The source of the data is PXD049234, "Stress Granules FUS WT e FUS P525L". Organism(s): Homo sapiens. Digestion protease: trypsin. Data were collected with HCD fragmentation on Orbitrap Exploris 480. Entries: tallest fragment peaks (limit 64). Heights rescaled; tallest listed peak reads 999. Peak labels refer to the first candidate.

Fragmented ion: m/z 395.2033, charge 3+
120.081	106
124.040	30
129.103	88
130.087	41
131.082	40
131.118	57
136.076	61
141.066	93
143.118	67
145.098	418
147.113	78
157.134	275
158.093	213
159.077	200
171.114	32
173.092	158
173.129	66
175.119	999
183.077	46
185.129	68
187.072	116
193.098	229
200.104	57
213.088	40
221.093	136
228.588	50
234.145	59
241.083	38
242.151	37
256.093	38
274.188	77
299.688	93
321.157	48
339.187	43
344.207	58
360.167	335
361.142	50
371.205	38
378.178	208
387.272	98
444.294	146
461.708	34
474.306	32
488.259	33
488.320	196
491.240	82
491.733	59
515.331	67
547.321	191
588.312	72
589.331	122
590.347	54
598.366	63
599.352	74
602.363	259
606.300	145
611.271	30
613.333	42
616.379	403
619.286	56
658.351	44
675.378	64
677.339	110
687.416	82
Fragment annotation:
- 147.113: y1
- 234.145: y2
- 371.205: y3
- 613.333: y5
- 185.129: b2
- 129.103: y1-H2O
- 130.087: y1-NH3
- 491.240: y8-H2O^2+
- 491.733: y8-NH3^2+
- 157.134: a2
Assignment: ALQEEELHSK
Est. probability: 0.90
Alternative assignments: none
Modified residues: none
Chemical formula: C50H82N14O19
Calculated monoisotopic mass: 1182.5881 Da
Backbone bonds with an ion: 5 of 9
Measured neutral mass: 1182.588 Da
Residues whose order the peaks leave open: A1-L2, Q3-E5, E6-L7